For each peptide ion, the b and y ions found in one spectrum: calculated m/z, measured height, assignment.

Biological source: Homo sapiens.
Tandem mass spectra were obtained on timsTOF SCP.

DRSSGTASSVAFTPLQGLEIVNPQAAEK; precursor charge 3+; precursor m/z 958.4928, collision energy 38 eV
276.16:47 (y2+)
347.19:52 (y3+)
418.23:40 (y4+)
503.22:24 (b5+)
510.24:63 (b11++)
583.78:69 (b12++)
606.34:58 (y11++)
634.30:66 (b13++)
643.34:45 (y6+)
675.31:11 (b7+)
698.88:100 (y13++)
739.37:60 (b15++)
757.38:33 (y7+)
803.40:67 (b16++)
803.94:74 (y15++)
849.37:49 (b9+)
856.45:42 (y8+)
888.45:48 (b18++)
948.44:39 (b10+)
952.97:55 (b19++)
969.54:29 (y9+)
1009.51:25 (b20++)
1019.48:49 (b11+)
1098.58:19 (y10+)
1166.54:26 (b12+)
1267.59:7 (b13+)

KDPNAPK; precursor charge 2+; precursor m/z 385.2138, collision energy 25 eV
244.17:10 (y2+)
315.20:43 (y3+)
429.25:30 (y4+)
455.22:29 (b4+)
526.26:24 (b5+)
526.30:100 (y5+)
623.31:27 (b6+)
641.33:39 (y6+)

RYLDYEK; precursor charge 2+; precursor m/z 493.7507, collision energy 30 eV
276.16:56 (y2+)
320.17:63 (b2+)
433.26:62 (b3+)
439.22:67 (y3+)
548.28:100 (b4+)
711.35:35 (b5+)
840.39:74 (b6+)

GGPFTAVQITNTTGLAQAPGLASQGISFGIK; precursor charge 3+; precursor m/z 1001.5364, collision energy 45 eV
531.26:49 (b6+)
551.32:45 (y5+)
560.82:76 (y11++)
630.32:36 (b7+)
637.86:100 (y13++)
673.38:77 (y14++)
721.42:7 (y7+)
758.38:88 (b8+)
772.93:77 (y16++)
871.47:78 (b9+)
936.51:9 (y9+)
972.51:44 (b10+)
1007.55:35 (y10+)
1187.61:8 (b12+)
1274.71:25 (y13+)

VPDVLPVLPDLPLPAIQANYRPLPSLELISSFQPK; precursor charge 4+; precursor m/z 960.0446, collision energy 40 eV
312.16:54 (b3+)
372.22:57 (y3+)
403.72:100 (y7++)
524.31:45 (b5+)
524.79:75 (y9++)
621.36:47 (b6+)
693.36:98 (y6+)
720.43:67 (b7+)
806.44:45 (y7+)
833.51:50 (b8+)
919.52:40 (y8+)
1045.59:9 (b10+)
1094.59:64 (y19++)
1158.68:48 (b11+)
1368.81:54 (b13+)

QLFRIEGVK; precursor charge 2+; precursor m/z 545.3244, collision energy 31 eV
303.20:38 (y3+)
432.25:23 (y4+)
545.32:76 (b4+)
545.33:100 (y5+)
658.40:14 (b5+)
701.43:30 (y6+)
787.45:20 (b6+)
844.47:32 (b7+)
848.50:28 (y7+)
943.54:20 (b8+)
961.58:25 (y8+)

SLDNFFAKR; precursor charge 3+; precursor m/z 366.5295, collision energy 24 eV
303.21:100 (y2+)
374.25:58 (y3+)
430.19:60 (b4+)
462.23:73 (b8++)
521.32:79 (y4+)
577.26:75 (b5+)
668.39:55 (y5+)
782.43:82 (y6+)
897.46:68 (y7+)

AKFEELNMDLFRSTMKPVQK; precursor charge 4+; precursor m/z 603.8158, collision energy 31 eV
275.17:39 (y2+)
347.21:53 (b3+)
374.24:16 (y3+)
416.71:56 (b7++)
471.29:60 (y4+)
476.25:35 (b4+)
599.39:42 (y5+)
605.29:22 (b5+)
611.34:48 (y10++)
667.88:82 (y11++)
718.38:40 (b6+)
725.40:64 (y12++)
730.43:33 (y6+)
790.92:42 (y13++)
832.42:33 (b7+)
841.91:57 (b14++)
847.94:15 (y14++)
904.48:44 (y15++)
918.51:14 (y8+)
1033.52:100 (y17++)
1078.49:26 (b9+)

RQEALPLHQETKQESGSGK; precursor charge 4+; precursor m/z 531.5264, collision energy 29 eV
291.17:31 (y3+)
348.19:52 (y4+)
414.21:44 (b3+)
435.22:54 (y5+)
461.24:40 (y9++)
473.27:74 (b8++)
485.25:97 (b4+)
525.76:51 (y10++)
537.30:73 (b9++)
564.26:62 (y6+)
589.79:88 (y11++)
598.33:100 (b5+)
601.82:63 (b10++)
652.34:37 (b11++)
658.32:52 (y12++)
692.32:75 (y7+)
695.38:42 (b6+)
714.86:37 (y13++)
716.39:94 (b12++)
763.38:61 (y14++)
808.47:83 (b7+)
820.42:34 (y8+)
855.44:56 (y16++)
888.46:33 (b15++)
921.46:44 (y9+)
945.53:42 (b8+)
1050.51:22 (y10+)
1073.59:13 (b9+)

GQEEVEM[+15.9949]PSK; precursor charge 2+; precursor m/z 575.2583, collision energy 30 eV
315.13:79 (b3+)
331.20:79 (y3+)
444.17:81 (b4+)
478.23:67 (y4+)
543.24:59 (b5+)
607.28:100 (y5+)
672.28:45 (b6+)
706.34:80 (y6+)
835.39:82 (y7+)
964.43:76 (y8+)

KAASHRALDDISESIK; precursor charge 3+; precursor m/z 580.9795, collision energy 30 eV
510.27:35 (y9++)
533.28:72 (b10++)
563.30:35 (y5+)
589.82:39 (b11++)
676.39:57 (y6+)
692.36:66 (y12++)
735.88:45 (y13++)
741.37:16 (b14++)
771.40:91 (y14++)
797.91:44 (b15++)
806.92:100 (y15++)
906.44:33 (y8+)
1019.53:30 (y9+)

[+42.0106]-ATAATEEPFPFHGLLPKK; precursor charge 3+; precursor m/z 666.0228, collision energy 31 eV
275.21:41 (y2+)
286.14:39 (b3+)
357.18:75 (b4+)
372.26:98 (y3+)
396.76:90 (y7++)
458.22:62 (b5+)
485.34:53 (y4+)
518.82:86 (y9++)
598.43:64 (y5+)
640.88:100 (y11++)
655.45:6 (y6+)
769.92:31 (y13++)
820.45:81 (y14++)
855.96:73 (y15++)
891.48:50 (y16++)
925.48:46 (b17++)
1036.63:22 (y9+)